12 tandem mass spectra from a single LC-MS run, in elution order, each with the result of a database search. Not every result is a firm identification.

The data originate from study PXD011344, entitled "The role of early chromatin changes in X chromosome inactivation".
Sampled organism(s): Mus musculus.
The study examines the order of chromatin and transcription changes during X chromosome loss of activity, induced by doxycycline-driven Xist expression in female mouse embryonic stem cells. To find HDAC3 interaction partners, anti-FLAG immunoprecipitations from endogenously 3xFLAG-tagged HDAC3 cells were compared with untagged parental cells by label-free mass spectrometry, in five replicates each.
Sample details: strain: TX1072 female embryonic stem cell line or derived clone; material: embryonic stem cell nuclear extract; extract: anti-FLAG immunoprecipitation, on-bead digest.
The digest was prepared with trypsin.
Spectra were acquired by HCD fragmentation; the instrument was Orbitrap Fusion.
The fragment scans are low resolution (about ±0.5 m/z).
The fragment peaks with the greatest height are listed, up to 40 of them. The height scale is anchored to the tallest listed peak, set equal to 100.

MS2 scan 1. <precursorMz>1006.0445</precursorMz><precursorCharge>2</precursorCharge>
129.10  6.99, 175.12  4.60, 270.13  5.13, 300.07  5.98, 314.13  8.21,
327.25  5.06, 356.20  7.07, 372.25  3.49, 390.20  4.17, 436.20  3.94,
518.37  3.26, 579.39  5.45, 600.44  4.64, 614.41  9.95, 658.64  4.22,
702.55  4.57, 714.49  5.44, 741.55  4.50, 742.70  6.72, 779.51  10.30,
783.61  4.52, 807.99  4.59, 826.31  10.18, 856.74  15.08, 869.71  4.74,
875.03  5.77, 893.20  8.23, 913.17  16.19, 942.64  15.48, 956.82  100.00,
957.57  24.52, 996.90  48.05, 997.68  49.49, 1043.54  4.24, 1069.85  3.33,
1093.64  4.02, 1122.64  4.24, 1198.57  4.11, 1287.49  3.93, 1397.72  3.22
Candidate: NGQPTKDSLQSLQPLKEK, probability 0.90
Ions assigned: 129.10 is y1-H2O; 300.07 is b3; 614.41 is y5; 741.55 is b7; 742.70 is y6; 807.99 is y14++; 856.74 is y15++; 942.64 is y8; 996.90 is prec-H2O++; 1397.72 is b13

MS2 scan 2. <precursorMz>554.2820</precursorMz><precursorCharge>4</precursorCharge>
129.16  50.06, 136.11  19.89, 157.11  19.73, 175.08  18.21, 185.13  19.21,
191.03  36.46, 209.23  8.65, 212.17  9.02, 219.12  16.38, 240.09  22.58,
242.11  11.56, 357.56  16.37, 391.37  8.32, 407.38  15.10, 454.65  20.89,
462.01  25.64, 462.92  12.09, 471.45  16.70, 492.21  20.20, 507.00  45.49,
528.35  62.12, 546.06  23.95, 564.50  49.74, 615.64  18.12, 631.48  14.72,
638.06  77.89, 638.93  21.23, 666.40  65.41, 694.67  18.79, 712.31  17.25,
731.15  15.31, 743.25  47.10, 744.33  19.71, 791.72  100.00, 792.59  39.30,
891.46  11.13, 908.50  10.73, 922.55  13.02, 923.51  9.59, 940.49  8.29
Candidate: DCGNDKPPLFDAQVGKPTRR, probability 0.99
Ions assigned: 157.11 is y1-H2O; 175.08 is y1; 191.03 is a2; 219.12 is b2; 407.38 is y7++; 507.00 is y9++; 528.35 is y14+++; 564.50 is y10++; 638.06 is y11++; 666.40 is y18+++; 694.67 is y12++; 712.31 is b7-H2O; 743.25 is y13++; 791.72 is y14++; 922.55 is b9-H2O; 923.51 is b9-H2O isotope; 940.49 is b9

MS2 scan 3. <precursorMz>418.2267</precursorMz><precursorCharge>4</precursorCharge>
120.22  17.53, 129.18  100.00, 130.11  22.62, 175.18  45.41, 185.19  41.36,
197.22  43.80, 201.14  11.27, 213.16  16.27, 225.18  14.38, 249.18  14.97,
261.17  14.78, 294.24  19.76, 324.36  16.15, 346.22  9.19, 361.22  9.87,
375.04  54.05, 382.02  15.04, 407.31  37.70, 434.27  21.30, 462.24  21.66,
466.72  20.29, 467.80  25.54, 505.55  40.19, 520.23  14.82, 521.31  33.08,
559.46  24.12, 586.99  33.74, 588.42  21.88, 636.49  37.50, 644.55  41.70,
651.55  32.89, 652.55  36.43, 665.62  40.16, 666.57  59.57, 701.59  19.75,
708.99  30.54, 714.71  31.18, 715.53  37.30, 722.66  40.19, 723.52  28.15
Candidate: QLRDPPTITDVTSAR, probability 0.90
Ions assigned: 175.18 is y1; 225.18 is b2-NH3; 375.04 is y7++; 434.27 is y4; 714.71 is y13++

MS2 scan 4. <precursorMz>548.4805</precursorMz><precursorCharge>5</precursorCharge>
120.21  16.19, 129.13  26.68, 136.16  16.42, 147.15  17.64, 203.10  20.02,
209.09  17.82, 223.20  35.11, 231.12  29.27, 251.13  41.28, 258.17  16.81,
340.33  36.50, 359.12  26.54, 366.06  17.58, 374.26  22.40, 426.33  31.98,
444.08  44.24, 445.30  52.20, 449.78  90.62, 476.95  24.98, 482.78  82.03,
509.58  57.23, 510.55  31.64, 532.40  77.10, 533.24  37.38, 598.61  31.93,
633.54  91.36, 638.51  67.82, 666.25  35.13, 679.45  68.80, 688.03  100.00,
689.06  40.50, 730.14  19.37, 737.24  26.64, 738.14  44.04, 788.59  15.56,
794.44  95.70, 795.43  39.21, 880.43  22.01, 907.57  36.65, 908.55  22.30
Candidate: HLDGIEHTKEDVVTEQIDFSAARK, probability 0.99
Ions assigned: 120.21 is Imm-F; 129.13 is y1-H2O; 147.15 is y1; 223.20 is a2; 251.13 is b2; 340.33 is y6++; 374.26 is y3; 445.30 is y4; 532.40 is y5; 633.54 is y11++; 638.51 is b11++; 679.45 is y6; 688.03 is b12++; 737.24 is b13++; 794.44 is y7; 795.43 is y7 isotope; 907.57 is y8; 908.55 is y8 isotope

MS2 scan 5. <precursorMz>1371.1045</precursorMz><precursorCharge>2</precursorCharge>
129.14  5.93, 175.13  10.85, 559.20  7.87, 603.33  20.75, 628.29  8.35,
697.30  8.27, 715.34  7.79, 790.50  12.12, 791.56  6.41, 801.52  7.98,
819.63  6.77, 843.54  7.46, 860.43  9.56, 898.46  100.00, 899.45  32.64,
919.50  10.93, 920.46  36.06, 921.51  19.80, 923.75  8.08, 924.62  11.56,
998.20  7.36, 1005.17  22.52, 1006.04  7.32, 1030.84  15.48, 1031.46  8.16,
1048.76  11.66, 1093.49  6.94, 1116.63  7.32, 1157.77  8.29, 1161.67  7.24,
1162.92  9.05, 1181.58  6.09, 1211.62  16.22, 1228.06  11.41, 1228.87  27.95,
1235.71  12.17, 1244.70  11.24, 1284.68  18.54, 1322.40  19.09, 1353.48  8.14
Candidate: SSPSSSLSPGSGGTDSDSSYPPTPTTER, probability 0.90
Ions assigned: 175.13 is b2 or y1; 603.33 is y5; 628.29 is b7-H2O; 715.34 is b8-H2O; 801.52 is y7; 898.46 is y8; 899.45 is y8 isotope; 1005.17 is y20++; 1031.46 is b12; 1048.76 is y21++; 1161.67 is a14; 1235.71 is y11 or y25++

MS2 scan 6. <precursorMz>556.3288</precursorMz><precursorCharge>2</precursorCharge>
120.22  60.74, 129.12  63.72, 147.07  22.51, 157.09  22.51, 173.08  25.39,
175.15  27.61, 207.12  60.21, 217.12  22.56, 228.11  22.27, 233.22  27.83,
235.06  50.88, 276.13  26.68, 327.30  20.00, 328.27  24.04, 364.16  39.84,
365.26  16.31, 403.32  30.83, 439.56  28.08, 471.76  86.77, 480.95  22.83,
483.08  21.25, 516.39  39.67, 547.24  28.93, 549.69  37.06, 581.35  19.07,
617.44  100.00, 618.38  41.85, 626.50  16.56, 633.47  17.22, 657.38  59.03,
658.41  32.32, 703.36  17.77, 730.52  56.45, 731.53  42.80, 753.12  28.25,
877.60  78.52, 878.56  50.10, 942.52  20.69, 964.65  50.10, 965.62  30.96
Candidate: FSFITLGAKK, probability 0.99
Ions assigned: 129.12 is y1-H2O; 147.07 is y1; 207.12 is a2; 217.12 is b2-H2O; 235.06 is b2; 328.27 is y3-H2O; 364.16 is b3-H2O; 403.32 is y4; 439.56 is y8++; 483.08 is y9++; 516.39 is y5; 547.24 is prec-H2O++; 617.44 is y6; 618.38 is y6 isotope; 730.52 is y7; 877.60 is y8; 878.56 is y8 isotope; 964.65 is y9

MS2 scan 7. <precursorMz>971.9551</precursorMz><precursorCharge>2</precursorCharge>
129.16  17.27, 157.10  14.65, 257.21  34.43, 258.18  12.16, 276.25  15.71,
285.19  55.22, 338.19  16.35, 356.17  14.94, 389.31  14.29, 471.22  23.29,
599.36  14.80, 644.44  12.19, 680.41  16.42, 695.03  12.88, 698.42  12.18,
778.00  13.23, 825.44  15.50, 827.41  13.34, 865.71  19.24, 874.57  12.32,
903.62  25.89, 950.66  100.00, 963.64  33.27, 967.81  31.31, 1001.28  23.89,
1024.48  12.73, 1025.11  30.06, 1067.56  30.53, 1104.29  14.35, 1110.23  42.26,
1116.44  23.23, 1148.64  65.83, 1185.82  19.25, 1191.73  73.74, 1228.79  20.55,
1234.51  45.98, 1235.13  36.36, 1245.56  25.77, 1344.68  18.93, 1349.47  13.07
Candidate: HFADKVEYQCEGFLEK, probability 0.99
Ions assigned: 129.16 is y1-H2O; 257.21 is a2; 276.25 is y2; 285.19 is b2; 338.19 is b3-H2O; 356.17 is b3; 389.31 is y3; 471.22 is b4; 599.36 is b5; 680.41 is b6-H2O; 698.42 is b6; 778.00 is b13++; 825.44 is y7; 827.41 is b7; 903.62 is y15++; 1116.44 is y9; 1245.56 is y10; 1344.68 is y11

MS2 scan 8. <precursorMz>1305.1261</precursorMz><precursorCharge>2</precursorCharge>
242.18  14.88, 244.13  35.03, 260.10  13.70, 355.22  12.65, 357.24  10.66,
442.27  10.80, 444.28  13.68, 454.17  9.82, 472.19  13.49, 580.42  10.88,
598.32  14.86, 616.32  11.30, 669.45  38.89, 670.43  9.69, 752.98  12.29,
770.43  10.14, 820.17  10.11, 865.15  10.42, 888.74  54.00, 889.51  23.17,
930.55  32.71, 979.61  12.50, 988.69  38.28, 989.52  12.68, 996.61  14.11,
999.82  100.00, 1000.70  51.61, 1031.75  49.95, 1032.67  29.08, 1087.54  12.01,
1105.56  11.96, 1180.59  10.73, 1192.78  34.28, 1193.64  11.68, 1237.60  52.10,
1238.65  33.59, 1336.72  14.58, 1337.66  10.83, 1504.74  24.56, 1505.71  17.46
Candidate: TASISSSPSEGTPAVGSYGCTPQSLPK, probability 0.99
Ions assigned: 242.18 is b3-H2O; 244.13 is y2; 260.10 is b3; 355.22 is b4-H2O; 357.24 is y3; 442.27 is b5-H2O; 444.28 is y4; 616.32 is b7-H2O; 669.45 is y6; 670.43 is y6 isotope; 752.98 is y15++; 770.43 is y7; 930.55 is y9; 979.61 is y20-H2O++; 988.69 is y20++; 1031.75 is y21++; 1087.54 is b12-H2O; 1105.56 is b12; 1180.59 is y11; 1237.60 is y12; 1238.65 is y12 isotope; 1336.72 is y13; 1337.66 is y13 isotope; 1504.74 is y15; 1505.71 is y15 isotope

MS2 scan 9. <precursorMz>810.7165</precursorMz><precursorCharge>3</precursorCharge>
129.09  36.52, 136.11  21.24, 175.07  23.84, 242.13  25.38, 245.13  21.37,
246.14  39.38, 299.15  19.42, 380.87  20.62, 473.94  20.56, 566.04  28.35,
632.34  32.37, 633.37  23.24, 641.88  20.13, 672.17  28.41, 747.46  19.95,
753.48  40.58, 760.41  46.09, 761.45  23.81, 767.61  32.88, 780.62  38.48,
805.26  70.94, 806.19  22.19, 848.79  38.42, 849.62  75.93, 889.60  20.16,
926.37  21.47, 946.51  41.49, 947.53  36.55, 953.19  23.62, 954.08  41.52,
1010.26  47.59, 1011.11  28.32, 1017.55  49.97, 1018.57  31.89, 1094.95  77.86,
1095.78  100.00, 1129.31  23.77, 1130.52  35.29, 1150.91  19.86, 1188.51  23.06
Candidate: [+42.0106]-MEDCNVHSAASILASVKEQEAR, probability 0.90
Ions assigned: 175.07 is y1; 246.14 is y2; 380.87 is y6++; 473.94 is y8++; 566.04 is y10++; 632.34 is y5; 641.88 is b12-H2O++; 760.41 is y6; 761.45 is y6 isotope; 780.62 is y15++; 848.79 is y16++; 889.60 is y17-H2O++; 946.51 is y8; 1017.55 is y9; 1018.57 is y9 isotope; 1129.31 is y21++; 1130.52 is y10

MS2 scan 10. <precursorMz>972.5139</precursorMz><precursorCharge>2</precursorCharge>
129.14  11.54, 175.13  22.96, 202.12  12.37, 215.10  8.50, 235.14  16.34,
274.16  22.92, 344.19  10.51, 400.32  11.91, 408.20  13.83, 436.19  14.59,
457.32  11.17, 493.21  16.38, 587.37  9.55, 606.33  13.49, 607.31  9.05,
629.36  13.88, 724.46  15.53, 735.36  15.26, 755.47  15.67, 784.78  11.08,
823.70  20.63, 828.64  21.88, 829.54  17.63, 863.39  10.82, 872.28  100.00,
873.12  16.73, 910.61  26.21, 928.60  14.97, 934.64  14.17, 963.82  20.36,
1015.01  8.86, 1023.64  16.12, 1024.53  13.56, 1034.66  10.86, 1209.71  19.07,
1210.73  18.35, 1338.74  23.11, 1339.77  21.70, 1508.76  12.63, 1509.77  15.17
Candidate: SNPHGIEWLWHSIVIR, probability 0.99
Ions assigned: 175.13 is y1; 202.12 is b2; 408.20 is a4; 436.19 is b4; 493.21 is b5; 587.37 is y5; 606.33 is b6; 724.46 is y6; 735.36 is b7; 823.70 is y13++; 872.28 is y14++; 910.61 is y7; 963.82 is prec-H2O++; 1023.64 is y8; 1034.66 is b9; 1209.71 is y9; 1210.73 is y9 isotope; 1338.74 is y10; 1339.77 is y10 isotope; 1508.76 is y12

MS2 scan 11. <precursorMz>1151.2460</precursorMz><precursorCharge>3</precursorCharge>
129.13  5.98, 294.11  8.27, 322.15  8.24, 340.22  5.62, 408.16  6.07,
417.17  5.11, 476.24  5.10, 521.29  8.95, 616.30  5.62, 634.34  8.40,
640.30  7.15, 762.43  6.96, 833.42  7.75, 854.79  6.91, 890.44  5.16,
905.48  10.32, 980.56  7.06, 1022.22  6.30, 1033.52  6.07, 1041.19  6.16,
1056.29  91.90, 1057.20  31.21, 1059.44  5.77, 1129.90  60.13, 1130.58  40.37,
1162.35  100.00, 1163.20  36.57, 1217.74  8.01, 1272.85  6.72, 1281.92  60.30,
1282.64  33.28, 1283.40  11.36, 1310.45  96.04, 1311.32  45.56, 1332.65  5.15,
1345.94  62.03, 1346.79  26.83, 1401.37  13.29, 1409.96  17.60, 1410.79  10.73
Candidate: AQSAYLQAGPAAPDGPGLASACSLSSLREPEALPR, probability 0.60; something else, probability 0.40
Ions assigned: 340.22 is b4-H2O; 521.29 is b5; 616.30 is b6-H2O; 634.34 is b6; 762.43 is b7; 854.79 is y26+++; 890.44 is b9; 1056.29 is y21++; 1162.35 is y23++; 1272.85 is y26-H2O++; 1281.92 is y26++; 1310.45 is y27++; 1345.94 is y28++; 1409.96 is y29++

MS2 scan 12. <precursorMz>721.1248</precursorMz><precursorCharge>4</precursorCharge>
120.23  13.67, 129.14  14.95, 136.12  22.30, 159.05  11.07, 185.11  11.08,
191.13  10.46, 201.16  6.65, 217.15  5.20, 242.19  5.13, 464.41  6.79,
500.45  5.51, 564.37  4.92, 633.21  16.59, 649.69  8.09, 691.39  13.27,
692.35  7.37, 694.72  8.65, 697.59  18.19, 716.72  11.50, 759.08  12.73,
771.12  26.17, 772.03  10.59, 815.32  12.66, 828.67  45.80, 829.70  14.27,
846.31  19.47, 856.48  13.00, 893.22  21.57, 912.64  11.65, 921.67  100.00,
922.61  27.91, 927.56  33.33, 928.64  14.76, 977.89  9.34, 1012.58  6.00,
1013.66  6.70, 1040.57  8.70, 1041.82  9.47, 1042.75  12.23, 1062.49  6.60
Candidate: LVLHTYEALGEDFESLVREYTQLR, probability 0.90
Ions assigned: 120.23 is Imm-F; 136.12 is Imm-Y; 185.11 is a2; 464.41 is b8++; 500.45 is y4-NH3; 564.37 is b5; 697.59 is y11++; 716.72 is prec-H2O++++; 771.12 is y12++; 828.67 is y13++; 856.48 is b7; 893.22 is y14++; 912.64 is y15-H2O++; 921.67 is y15++; 927.56 is b8; 928.64 is b8 isotope; 977.89 is y16++; 1012.58 is a9; 1013.66 is y17++; 1040.57 is b9